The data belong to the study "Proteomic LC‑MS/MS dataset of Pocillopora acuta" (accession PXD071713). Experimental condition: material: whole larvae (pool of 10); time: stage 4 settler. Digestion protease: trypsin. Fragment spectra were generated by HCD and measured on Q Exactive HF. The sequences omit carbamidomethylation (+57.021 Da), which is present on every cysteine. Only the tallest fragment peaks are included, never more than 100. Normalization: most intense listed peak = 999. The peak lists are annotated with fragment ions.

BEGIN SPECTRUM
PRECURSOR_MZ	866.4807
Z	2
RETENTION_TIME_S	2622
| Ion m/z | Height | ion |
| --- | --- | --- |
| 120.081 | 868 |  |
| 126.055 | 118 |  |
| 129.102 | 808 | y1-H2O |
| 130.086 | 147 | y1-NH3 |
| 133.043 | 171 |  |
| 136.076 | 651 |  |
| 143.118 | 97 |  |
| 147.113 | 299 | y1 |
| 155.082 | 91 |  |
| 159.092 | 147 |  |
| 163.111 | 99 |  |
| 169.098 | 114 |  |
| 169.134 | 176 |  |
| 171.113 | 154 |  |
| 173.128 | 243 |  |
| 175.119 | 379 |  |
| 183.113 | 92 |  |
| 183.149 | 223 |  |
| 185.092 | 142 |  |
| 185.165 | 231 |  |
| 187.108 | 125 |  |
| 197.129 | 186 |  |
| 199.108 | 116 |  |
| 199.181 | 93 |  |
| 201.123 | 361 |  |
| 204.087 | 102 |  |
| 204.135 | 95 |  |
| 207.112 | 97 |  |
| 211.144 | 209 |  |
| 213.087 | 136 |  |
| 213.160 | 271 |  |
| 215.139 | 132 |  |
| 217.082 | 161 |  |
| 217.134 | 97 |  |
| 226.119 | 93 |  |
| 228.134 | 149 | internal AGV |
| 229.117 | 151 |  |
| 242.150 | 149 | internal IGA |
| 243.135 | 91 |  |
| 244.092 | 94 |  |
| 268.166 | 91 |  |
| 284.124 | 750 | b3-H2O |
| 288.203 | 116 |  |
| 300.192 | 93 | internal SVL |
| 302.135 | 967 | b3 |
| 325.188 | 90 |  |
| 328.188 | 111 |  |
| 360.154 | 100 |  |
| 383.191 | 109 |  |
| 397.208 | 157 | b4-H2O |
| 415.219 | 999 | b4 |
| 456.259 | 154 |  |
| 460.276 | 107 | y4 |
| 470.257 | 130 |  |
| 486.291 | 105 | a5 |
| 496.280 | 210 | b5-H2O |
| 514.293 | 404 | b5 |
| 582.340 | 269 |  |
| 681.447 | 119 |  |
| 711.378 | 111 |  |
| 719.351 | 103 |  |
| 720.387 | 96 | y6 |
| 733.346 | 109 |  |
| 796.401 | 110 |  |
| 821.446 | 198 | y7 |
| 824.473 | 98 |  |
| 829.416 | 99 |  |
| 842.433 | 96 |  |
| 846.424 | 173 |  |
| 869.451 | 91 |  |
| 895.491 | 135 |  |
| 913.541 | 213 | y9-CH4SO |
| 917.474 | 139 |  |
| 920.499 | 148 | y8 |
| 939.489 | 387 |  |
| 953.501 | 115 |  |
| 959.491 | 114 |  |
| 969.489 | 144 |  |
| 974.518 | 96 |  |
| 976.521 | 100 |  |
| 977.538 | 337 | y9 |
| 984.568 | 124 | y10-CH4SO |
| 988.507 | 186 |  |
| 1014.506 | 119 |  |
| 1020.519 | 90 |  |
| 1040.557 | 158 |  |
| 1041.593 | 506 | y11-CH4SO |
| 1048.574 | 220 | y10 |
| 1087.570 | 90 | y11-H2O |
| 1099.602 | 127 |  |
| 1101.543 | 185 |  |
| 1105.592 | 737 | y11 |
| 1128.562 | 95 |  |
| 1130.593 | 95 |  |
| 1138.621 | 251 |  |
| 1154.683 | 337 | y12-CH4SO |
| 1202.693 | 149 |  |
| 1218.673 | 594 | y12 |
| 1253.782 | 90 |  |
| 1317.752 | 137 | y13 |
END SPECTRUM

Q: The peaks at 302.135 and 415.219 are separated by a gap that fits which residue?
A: Here the gap is 113.084, a match for leucine or isoleucine (L/I) with its residue mass of 113.084.

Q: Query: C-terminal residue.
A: Lysine, symbol K.

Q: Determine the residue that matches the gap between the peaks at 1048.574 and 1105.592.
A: The spacing comes out at 57.018. That corresponds to glycine (G), residue mass 57.021.

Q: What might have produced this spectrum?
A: {"DSVLVIGAGVTM(+15.99)IEALK": 0.99}